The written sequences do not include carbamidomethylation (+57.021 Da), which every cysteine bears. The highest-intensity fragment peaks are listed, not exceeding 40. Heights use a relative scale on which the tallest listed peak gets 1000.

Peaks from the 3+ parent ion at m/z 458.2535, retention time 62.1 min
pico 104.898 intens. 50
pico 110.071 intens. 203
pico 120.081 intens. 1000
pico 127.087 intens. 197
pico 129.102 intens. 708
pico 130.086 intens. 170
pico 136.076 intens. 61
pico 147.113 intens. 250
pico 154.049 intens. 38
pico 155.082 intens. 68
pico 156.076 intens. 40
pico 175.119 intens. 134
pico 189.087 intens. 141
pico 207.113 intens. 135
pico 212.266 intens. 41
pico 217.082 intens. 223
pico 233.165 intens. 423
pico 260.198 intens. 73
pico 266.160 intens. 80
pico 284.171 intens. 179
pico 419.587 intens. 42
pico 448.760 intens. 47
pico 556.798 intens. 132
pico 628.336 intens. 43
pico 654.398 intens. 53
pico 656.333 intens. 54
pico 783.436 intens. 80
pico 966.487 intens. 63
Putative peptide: LFSEIEKLEHK 0.99
Mods: none; Theoretical neutral mass: 1371.7398 Da; Precursor error: -0.8 ppm; Explained intensity: 81%; Species: Rattus norvegicus
Peak identities:
- imm(H), 110.071
- imm(F), 120.081
- y1-H2O, 129.102
- y1-NH3, 130.086
- y1, 147.113
- internal-SE-CO, 189.087
- y3²⁺, 207.113
- internal-SE, 217.082
- a2, 233.165
- y2-H2O, 266.160
- y2, 284.171
- y7²⁺, 448.760
- y9²⁺, 556.798
- y5, 654.398
- y6, 783.436

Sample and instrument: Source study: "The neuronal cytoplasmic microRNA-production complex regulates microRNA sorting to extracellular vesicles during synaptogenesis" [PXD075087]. The specimen is from Rattus norvegicus. Sample conditions: material: primary embryonic neurons; time: 7 days in vitro; treatment: TRBP antibody immunoprecipitation. Enzyme: trypsin. Data were collected on Q Exactive Plus.